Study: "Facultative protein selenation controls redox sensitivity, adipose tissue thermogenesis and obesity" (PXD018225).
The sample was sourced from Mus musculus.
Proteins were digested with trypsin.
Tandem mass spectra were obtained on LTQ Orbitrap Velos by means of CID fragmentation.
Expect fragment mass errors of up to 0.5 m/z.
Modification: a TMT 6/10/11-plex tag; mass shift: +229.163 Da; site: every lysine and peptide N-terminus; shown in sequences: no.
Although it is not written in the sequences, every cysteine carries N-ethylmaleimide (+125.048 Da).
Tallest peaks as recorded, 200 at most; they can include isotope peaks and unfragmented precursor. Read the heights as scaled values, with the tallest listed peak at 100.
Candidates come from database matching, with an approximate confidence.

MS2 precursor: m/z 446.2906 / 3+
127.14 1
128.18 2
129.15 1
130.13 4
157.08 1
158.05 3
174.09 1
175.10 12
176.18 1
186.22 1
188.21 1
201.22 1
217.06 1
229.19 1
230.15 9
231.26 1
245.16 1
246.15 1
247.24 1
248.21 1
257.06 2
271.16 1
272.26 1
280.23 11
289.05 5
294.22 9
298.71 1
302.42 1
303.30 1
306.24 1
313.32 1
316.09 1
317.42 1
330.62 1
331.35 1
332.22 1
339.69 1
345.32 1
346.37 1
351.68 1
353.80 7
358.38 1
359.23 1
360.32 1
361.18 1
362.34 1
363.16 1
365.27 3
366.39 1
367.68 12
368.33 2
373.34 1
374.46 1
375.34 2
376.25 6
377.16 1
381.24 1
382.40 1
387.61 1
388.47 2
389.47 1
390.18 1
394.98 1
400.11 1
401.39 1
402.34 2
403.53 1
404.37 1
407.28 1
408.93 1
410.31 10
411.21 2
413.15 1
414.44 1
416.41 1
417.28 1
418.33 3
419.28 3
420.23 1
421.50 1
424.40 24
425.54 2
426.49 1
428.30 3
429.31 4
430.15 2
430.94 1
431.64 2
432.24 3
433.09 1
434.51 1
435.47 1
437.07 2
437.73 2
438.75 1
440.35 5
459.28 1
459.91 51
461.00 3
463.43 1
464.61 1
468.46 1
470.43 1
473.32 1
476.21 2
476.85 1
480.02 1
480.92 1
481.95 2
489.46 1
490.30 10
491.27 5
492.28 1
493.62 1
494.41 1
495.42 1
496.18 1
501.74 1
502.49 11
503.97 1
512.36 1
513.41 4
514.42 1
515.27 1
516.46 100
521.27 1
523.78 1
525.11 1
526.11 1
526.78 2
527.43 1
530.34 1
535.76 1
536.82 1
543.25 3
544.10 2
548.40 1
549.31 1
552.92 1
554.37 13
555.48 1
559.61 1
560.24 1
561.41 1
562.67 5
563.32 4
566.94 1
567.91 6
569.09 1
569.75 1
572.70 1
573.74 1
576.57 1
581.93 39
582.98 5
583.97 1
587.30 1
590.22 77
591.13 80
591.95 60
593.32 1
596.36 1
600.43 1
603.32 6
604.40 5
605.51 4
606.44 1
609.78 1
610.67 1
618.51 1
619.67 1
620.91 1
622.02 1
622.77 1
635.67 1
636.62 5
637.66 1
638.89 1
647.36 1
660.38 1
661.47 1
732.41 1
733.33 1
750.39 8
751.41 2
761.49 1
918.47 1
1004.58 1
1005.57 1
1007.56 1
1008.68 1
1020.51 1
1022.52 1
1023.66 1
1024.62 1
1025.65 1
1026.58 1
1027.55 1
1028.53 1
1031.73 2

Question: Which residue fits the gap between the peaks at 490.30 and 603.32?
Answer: The gap comes to 113.02. The residue that fits is leucine or isoleucine (L/I), residue mass 113.08.

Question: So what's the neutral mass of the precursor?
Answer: In daltons, 1335.850, from (m/z − 1.00728) × 3.

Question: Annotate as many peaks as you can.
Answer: y1 +R at 175.10 | y4 +ALM at 490.30 | y5 +L at 603.32 | y6 +F at 750.39 | b1^2 +K at 294.22 | b2^2 +F at 367.68 | b3^2 +L at 424.40 | b4^2 +A at 459.91 | b5^2 +L at 516.46 | b6^2 +M at 581.93 | y1-NH3 at 158.05 | y2-NH3 at 289.05 | y6 isotope at 751.41

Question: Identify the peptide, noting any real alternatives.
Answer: KFLALMR
Conf.: very high, 99%

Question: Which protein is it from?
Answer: Vesicle-fusing ATPase (Nsf, P46460), residues 728 to 734.

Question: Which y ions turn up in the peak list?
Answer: y1, y4, y5 and y6.